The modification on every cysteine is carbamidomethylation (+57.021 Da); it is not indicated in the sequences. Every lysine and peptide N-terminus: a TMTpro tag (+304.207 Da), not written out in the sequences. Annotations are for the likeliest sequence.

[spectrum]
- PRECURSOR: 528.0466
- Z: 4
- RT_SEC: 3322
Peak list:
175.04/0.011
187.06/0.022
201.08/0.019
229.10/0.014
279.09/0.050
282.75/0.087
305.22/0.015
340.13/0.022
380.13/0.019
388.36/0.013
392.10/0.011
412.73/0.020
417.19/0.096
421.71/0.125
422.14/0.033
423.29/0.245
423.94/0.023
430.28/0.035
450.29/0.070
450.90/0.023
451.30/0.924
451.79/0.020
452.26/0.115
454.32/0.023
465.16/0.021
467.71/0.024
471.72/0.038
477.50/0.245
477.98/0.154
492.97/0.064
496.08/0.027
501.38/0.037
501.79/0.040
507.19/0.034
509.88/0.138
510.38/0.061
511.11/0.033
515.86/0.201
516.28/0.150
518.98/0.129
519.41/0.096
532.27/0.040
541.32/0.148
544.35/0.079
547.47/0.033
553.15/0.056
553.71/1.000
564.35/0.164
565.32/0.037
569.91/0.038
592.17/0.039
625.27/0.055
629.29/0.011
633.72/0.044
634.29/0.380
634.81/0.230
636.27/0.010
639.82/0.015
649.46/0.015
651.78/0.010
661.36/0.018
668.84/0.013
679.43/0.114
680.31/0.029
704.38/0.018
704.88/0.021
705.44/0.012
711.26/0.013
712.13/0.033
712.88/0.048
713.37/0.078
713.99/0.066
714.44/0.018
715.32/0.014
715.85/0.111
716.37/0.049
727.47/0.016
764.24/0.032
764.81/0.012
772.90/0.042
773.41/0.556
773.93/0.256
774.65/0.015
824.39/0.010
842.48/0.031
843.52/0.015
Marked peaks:
y1 +K 451.30
y2 +I 564.35
y2²⁺ 282.75
y3 +D 679.43
y4 +Y 842.48
y4²⁺ 421.71
b3 +DGD 592.17
b5²⁺ +GK 541.32
b6²⁺ +G 569.91
b7²⁺ +E 634.29
b8²⁺ +Y 715.85
b9²⁺ +D 773.41
y5-H2O²⁺ or b2 477.50
y2 13C 565.32
y3 13C 680.31
y4 13C 843.52
Proposed sequence: DGDGKGEYDIK (very high, 99%)
Calculated mass: 2108.1571 Da | Precursor mass error: +0.1 ppm | Matched intensity: 40% | Bond coverage: 7 of 10 | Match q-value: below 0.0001 | Protein match: Putative lipoprotein (KY5_5078, A0A291QF03) | Position in protein: 312-322 | Organism: Streptomyces formicae | Measured neutral mass: 2108.157 Da | Residues whose order the peaks leave open: D1-D3, G4-K5

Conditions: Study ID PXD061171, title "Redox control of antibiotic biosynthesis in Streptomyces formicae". The sample was sourced from Streptomyces formicae. The sample: material: whole-cell biomass; medium: SFM agar; time: 5 days growth. Enzyme: trypsin. The instrument was Orbitrap Eclipse, and the fragmentation method was CID. MS2 resolution: low (0.5 m/z tolerance).